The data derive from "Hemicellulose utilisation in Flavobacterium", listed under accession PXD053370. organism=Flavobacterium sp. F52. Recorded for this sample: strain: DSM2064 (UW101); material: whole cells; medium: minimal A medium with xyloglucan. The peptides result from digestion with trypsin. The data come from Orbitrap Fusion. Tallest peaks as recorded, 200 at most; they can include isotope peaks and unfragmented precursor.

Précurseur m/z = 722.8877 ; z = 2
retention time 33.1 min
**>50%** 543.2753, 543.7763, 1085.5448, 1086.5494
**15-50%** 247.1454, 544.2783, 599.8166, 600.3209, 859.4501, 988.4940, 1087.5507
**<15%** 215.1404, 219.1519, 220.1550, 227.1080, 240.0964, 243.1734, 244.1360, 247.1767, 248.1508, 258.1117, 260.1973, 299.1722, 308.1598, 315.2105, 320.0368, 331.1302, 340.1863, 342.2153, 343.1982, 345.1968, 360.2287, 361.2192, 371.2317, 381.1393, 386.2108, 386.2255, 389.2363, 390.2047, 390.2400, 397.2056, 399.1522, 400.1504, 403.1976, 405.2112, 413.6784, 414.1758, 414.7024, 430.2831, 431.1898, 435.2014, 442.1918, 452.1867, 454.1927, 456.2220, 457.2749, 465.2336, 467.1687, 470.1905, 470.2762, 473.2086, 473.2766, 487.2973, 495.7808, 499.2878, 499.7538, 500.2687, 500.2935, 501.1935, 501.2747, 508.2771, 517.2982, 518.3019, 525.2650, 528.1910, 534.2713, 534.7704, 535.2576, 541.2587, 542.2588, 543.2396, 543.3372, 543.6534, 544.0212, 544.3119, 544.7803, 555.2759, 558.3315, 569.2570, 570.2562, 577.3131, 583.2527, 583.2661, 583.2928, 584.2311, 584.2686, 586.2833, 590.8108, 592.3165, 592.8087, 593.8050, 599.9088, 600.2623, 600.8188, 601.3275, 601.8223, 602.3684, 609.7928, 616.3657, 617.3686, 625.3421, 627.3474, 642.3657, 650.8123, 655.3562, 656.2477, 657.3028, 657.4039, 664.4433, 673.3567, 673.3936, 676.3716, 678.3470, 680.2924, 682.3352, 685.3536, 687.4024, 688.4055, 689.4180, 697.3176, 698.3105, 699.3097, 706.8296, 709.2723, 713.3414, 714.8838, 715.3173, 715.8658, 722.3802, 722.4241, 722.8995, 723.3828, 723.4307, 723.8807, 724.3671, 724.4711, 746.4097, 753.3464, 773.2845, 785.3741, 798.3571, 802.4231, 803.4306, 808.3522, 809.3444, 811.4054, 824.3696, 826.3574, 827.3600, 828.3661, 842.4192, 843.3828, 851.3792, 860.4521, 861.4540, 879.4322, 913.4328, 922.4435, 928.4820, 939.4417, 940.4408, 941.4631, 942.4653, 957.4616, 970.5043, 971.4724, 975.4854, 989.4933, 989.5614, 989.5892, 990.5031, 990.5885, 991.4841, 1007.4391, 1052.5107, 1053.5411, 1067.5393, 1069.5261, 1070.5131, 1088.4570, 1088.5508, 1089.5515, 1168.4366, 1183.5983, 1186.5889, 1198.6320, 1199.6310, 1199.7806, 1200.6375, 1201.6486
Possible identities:
  VFLPEGDAVQEIK - 99%
Formula: C66H105N15O21
Calculated monoisotopic mass: 1443.7609 Da
Precursor error: -0.1 ppm
Intensity explained: 80%
Cleavages seen: 11 of 12
Precursor neutral mass: 1443.761 Da
Order taken from the database: I12-K13
Identified fragments: 219.15 a(2), 220.16 a(2) M+1, 243.17 y(2)-NH3, 247.15 b(2), 248.15 b(2) M+1, 260.20 y(2), 299.17 int(AVQ), 340.19 int(LPE), 342.22 b(3)-H2O, 360.23 b(3), 371.23 y(3)-H2O, 389.24 y(3), 397.21 int(LPEG), 399.15 int(PEGD), 457.27 b(4), 470.19 int(PEGDA), 499.29 y(4)-H2O, 500.27 y(4)-NH3, 500.29 y(4)-H2O M+1, 501.27 y(4)-NH3 M+1, 517.30 y(4), 518.30 y(4) M+1, 534.27 y(10)-H2O^2, 534.77 y(10)-H2O^2 M+1, 543.28 y(10)^2, 543.78 y(10)^2 M+1, 544.28 y(10)^2 M+2, 544.78 y(10)^2 M+3, 569.26 int(PEGDAV), 570.26 int(PEGDAV) M+1, 590.81 y(11)-H2O^2, 599.82 y(11)^2, 600.32 y(11)^2 M+1, 600.82 y(11)^2 M+2, 616.37 y(5), 617.37 y(5) M+1, 625.34 b(6)-H2O, 673.36 y(12)^2, 687.40 y(6), 688.41 y(6) M+1, 802.42 y(7), 803.43 y(7) M+1, 811.41 b(8)-H2O, 842.42 y(8)-NH3, 859.45 y(8), 860.45 y(8) M+1, 861.45 y(8) M+2, 928.48 b(9), 971.47 y(9)-NH3, 988.49 y(9), 989.49 y(9) M+1, 990.50 y(9) M+2, 1067.54 y(10)-H2O, 1085.54 y(10), 1086.55 y(10) M+1, 1087.55 y(10) M+2, 1088.55 y(10) M+3, 1198.63 y(11), 1199.63 y(11) M+1, 1200.64 y(11) M+2, 1201.65 y(11) M+3